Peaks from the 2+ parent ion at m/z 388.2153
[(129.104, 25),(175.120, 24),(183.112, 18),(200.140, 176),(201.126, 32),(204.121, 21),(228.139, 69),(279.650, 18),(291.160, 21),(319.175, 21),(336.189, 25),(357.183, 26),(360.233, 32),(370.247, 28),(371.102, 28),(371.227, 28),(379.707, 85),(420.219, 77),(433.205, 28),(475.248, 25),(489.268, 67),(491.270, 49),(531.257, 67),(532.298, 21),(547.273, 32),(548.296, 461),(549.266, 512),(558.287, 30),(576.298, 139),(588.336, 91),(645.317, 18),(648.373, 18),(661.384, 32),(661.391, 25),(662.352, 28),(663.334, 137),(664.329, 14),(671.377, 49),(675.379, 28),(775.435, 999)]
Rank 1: NLGMGKR (0.95)
Molecular formula: C31H58N12O9S
Intensity explained: 26%
Cleavages seen: 5 of 6
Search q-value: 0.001
Measured neutral mass: 774.416 Da
Residues whose order the peaks leave open: G5-K6
Assigned peaks:
[(129.104, 25) <?>,(175.120, 24) <y1>,(183.112, 18) <?>,(200.140, 176) <a2>,(201.126, 32) <?>,(204.121, 21) <?>,(228.139, 69) <b2>,(279.650, 18) <?>,(291.160, 21) <?>,(319.175, 21) <?>,(336.189, 25) <?>,(357.183, 26) <?>,(360.233, 32) <y3>,(370.247, 28) <?>,(371.102, 28) <?>,(371.227, 28) <?>,(379.707, 85) <prec-NH3²⁺>,(420.219, 77) <?>,(433.205, 28) <?>,(475.248, 25) <?>,(489.268, 67) <?>,(491.270, 49) <y4>,(531.257, 67) <?>,(532.298, 21) <?>,(547.273, 32) <?>,(548.296, 461) <y5>,(549.266, 512) <?>,(558.287, 30) <?>,(576.298, 139) <?>,(588.336, 91) <?>,(645.317, 18) <?>,(648.373, 18) <?>,(661.384, 32) <y6>,(661.391, 25) <?>,(662.352, 28) <?>,(663.334, 137) <?>,(664.329, 14) <?>,(671.377, 49) <?>,(675.379, 28) <?>,(775.435, 999) <?>]

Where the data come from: Peptides were generated by digestion with trypsin.